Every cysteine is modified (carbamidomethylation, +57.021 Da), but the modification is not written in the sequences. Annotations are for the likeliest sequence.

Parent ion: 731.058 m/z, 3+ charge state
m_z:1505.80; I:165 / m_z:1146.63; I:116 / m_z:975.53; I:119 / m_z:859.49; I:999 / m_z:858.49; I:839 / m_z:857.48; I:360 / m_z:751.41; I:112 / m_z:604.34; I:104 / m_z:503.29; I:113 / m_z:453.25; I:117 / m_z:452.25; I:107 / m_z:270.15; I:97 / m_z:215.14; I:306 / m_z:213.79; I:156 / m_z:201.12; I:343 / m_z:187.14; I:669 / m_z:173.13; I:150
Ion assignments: 503.29 y4; 604.34 y5; 751.41 y6; 1505.80 y13; 215.14 b2; 187.14 a2; 270.15 int. ATP
Top hit: TIADIATPDDKTVVFTLSQR (fairly high, 90%)
Mods: none
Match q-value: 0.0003
Order not fixed by the main ion series: T1-I2, A3-T7, P8-V14, L17-R20

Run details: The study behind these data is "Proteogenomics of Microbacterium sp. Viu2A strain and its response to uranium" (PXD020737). Organism(s): Microbacterium sp. Sample details: strain: Viu2A. For digestion, trypsin was used. The mass spectrometer was Q Exactive HF.